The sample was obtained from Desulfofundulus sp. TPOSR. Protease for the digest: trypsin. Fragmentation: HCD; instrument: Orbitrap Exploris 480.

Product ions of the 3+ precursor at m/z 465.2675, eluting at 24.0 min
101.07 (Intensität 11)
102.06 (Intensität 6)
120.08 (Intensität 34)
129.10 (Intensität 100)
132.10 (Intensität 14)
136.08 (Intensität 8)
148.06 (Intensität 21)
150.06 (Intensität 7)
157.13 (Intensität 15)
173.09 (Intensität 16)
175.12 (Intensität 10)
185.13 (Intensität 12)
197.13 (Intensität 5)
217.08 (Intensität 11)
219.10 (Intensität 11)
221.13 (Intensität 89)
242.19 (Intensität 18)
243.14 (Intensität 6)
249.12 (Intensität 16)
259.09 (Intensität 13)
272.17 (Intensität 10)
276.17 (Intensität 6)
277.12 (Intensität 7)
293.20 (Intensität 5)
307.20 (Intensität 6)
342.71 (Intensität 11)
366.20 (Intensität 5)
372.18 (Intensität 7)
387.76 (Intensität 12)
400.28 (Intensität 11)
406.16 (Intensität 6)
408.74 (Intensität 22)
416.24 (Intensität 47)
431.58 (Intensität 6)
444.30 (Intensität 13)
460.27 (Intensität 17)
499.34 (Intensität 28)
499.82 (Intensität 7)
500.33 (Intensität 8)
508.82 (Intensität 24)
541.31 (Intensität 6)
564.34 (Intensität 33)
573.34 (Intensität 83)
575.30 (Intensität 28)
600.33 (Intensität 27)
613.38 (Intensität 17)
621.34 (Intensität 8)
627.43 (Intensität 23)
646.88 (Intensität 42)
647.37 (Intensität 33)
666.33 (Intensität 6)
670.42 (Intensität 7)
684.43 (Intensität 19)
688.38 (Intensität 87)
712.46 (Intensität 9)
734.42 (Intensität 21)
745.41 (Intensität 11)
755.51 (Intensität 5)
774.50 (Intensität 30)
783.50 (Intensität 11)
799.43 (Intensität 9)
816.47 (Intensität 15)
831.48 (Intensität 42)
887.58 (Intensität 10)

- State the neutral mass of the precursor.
  The calculation (m/z − 1.00728) × 3 returns 1392.781 Da.

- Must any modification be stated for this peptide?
  No, there is none to report.

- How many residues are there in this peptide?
  11 residues.

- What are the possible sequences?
  TFEEIFKVKPR (confident, 99%)

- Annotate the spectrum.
  102.06 -> immonium E, 120.08 -> immonium F, 175.12 -> y1+, 221.13 -> a2+, 249.12 -> b2+, 272.17 -> y2+, 372.18 -> EEI internal, 387.76 -> y6++, 406.16 -> FEE internal, 431.58 -> y10+++, 444.30 -> y7++, 499.34 -> y4+, 499.82 -> y8-H2O++, 508.82 -> y8++, 564.34 -> y9-H2O++, 573.34 -> y9++, 627.43 -> y5+, 646.88 -> y10++, 774.50 -> y6+, 887.58 -> y7+